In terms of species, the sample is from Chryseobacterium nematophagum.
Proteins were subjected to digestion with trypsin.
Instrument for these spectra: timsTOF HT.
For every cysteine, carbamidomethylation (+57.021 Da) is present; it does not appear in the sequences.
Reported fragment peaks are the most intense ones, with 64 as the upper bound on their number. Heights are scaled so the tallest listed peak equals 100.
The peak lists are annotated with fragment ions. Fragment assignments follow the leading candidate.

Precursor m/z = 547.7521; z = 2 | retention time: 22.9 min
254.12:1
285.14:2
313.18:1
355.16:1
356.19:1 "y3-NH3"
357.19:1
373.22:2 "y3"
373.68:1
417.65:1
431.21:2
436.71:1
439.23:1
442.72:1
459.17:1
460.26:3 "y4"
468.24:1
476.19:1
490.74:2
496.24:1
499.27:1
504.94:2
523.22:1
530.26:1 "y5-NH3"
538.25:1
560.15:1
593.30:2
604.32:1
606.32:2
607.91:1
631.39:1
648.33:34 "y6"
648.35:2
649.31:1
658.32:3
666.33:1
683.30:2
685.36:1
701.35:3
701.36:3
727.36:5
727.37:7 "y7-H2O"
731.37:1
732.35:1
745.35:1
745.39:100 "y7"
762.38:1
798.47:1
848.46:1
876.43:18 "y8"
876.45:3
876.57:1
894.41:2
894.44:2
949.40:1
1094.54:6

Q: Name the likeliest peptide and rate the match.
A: SMMPTSSPTR (confidence 0.99)